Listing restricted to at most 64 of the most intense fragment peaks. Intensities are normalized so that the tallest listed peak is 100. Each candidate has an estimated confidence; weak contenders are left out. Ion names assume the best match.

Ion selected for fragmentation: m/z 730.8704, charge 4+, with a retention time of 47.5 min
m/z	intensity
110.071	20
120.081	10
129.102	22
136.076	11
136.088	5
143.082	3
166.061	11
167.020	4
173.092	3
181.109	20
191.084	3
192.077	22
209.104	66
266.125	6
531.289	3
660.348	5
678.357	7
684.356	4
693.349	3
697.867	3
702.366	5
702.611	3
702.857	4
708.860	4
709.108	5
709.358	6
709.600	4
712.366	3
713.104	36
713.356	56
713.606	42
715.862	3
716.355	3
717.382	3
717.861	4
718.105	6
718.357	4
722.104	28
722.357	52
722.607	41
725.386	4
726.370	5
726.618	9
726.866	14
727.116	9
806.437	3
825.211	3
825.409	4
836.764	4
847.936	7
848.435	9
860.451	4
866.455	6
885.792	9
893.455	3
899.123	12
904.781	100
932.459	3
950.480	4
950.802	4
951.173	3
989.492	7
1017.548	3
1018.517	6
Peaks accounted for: y4 = 531.289, y5 = 678.357, y8 = 1017.548, y13^2 = 847.936, y16^2 = 989.492, y20^3 = 836.764, y21^3 = 885.792, y23^3 = 950.480, b2 = 209.104, b3 = 266.125, y5-H2O = 660.348, a2 = 181.109, precursor-H2O^4 = 726.370, precursor-NH3^4 = 726.618, H immonium = 110.071, F immonium = 120.081, Y immonium = 136.076, precursor-NH3^4 iso1 = 726.866, precursor-NH3^4 iso2 = 727.116, y13^2 iso1 = 848.435
Peptide: AHGFNFIRGPETREQYPNKFIQRD (prob. 90%)
Theoretical neutral mass: 2919.4529 Da; Share of listed intensity explained: 29%; Backbone bonds with an ion: 9 of 23; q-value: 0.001; Order not shown by the fragments: N5-R8, G9-E11, T12-Y16, P17-K19, I21-D24

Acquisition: Species listed for the study: Escherichia coli and Homo sapiens. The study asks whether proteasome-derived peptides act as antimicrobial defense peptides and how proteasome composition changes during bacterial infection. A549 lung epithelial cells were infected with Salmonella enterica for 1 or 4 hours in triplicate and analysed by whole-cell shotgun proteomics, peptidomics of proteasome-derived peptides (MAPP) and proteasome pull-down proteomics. Sample details: strain: A549; material: cells. Data were acquired on peptides that had not been treated with a protease. Acquisition: HCD on Orbitrap Exploris 480.